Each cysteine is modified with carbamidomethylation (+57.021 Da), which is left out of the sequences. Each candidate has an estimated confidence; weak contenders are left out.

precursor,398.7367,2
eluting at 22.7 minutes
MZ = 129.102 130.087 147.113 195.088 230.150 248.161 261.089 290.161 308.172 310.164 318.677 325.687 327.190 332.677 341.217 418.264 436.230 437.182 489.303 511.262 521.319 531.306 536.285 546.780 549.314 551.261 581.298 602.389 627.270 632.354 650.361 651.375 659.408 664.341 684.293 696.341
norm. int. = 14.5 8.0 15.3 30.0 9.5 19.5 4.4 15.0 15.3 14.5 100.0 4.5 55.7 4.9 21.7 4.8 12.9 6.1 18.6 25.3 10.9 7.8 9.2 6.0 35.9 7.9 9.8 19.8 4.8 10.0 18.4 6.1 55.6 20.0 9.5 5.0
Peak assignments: y(1) +K at 147.113, y(2) +T at 248.161, y(4) +GL at 418.264, y(5) +A at 489.303, y(6) +I at 602.389, y(7) +G at 659.408, b(2) +HG at 195.088, b(3) +I at 308.172, b(5) +AG at 436.230, b(6) +L at 549.314, b(7) +T at 650.361, b(7)²⁺ at 325.687, y(1)-H2O at 129.102, y(1)-NH3 at 130.087, y(2)-H2O at 230.150, b(3)-H2O at 290.161, b(6)-H2O at 531.306, b(7)-H2O at 632.354, a(6) at 521.319
First choice: HGIAGLTK
Assignment confidence: 0.99
Theoretical neutral mass: 795.4603 Da; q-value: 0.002

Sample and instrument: The peptides result from digestion with trypsin. Fragment spectra were generated by CID and measured on Orbitrap Fusion Lumos.